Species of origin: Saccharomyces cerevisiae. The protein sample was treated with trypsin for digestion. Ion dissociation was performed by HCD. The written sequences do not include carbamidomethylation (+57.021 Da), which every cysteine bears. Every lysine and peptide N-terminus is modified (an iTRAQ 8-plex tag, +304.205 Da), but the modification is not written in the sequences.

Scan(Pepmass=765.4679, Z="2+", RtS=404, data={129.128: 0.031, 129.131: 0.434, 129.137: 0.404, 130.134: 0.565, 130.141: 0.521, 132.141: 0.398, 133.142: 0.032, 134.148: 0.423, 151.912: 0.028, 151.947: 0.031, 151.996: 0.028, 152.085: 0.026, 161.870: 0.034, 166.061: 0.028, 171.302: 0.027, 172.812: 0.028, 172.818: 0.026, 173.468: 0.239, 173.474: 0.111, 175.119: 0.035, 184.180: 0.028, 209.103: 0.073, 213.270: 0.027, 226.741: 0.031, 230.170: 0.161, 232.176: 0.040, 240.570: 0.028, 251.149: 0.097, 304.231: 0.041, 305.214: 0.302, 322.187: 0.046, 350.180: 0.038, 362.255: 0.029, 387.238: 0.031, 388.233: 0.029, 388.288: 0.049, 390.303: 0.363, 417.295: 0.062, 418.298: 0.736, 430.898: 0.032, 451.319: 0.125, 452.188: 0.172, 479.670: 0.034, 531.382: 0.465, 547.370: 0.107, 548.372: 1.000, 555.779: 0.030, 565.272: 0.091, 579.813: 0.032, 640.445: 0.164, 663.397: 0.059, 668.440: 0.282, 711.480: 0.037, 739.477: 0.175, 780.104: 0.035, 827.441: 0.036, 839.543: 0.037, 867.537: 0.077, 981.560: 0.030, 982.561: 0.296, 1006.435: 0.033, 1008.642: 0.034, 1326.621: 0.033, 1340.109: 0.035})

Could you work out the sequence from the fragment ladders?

For the precursor at m/z 765.4679 in charge state 2+, the neutral mass is 1528.921 Da.

Reading from the C-terminal end, the y series starts at water plus a proton (19.018):
y1 451.319: +432.301 = K(+304.21)
y2 548.372: +97.053 = P
y3 663.397: +115.025 = D
What remains between the final y ion and the whole peptide (MH+)? 866.53 = a gap that this step does not resolve

b ladder (N-terminus first), start = proton (1.007):
b1 418.298: +417.291 = L/I with the terminal +304.21
b2 531.382: +113.084 = L/I
b3 668.440: +137.058 = H
b4 739.477: +71.037 = A
b5 867.537: +128.060 = Q
b6 982.561: +115.024 = D
(MH+ - H2O) less the final b ion: 529.36 = tentatively K(+304.21) + P, order unknown

The spectrum matches ILHAQDPK, whose calculated mass is 1528.919 Da. Telling L from I takes more than these masses.

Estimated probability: 0.99
Peak assignments: internal HA at 209.103, internal LH at 251.149, tag ion at 305.214, internal LHA at 322.187, a1 at 390.303, b1 at 418.298, y1 at 451.319, internal HAQD at 452.188, b2 at 531.382, y2 at 548.372, a3 at 640.445, y3 at 663.397, b3 at 668.440, a4 at 711.480, b4 at 739.477, a5 at 839.543, b5 at 867.537, b6 at 982.561